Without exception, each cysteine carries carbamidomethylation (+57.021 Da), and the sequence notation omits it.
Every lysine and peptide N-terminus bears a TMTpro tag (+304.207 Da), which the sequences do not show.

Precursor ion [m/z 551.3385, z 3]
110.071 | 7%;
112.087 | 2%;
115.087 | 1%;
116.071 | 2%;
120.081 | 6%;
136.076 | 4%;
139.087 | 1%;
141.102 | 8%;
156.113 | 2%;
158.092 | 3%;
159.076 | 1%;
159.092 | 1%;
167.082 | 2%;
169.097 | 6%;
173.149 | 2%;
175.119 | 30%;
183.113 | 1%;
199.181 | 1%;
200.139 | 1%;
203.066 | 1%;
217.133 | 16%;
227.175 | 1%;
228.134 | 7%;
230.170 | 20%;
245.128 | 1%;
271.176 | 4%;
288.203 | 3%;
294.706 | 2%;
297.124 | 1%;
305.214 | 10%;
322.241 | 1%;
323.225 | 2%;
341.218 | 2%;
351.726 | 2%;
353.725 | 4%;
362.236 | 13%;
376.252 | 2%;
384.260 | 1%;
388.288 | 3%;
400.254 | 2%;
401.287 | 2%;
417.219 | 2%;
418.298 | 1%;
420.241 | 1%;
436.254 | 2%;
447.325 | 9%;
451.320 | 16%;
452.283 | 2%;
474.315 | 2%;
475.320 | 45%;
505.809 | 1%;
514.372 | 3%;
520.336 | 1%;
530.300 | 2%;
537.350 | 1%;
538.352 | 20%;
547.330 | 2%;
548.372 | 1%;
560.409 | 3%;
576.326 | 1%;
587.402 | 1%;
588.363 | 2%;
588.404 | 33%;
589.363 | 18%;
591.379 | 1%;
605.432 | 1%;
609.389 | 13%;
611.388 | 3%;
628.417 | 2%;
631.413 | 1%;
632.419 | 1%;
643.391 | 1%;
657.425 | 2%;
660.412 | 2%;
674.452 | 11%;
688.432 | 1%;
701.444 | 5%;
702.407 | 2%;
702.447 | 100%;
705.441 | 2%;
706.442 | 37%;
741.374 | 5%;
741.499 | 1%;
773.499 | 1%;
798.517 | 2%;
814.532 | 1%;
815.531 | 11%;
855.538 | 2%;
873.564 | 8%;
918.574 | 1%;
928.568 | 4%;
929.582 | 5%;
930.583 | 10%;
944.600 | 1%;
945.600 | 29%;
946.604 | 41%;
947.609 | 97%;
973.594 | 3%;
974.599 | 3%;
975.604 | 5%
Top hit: GIINPFPASK, probability 0.99
Mods: only the fixed ones
Monoisotopic mass: 1650.9954 Da
Bond coverage: 8 of 9
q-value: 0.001
Measured neutral mass: 1650.994 Da
Identified fragments:
  120.081 immonium F
  305.214 tag ion
  341.218 internal-IIN
  353.725 y4++
  362.236 b1
  447.325 a2
  451.320 y1
  475.320 b2
  520.336 y2-H2O
  538.352 y2
  560.409 a3
  588.404 b3
  591.379 y3-H2O
  609.389 y3
  674.452 a4
  688.432 y4-H2O
  702.447 b4
  706.442 y4

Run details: Source species: Homo sapiens. Protein digestion was performed with trypsin. Note that the data were acquired on Orbitrap Exploris 480 with HCD fragmentation.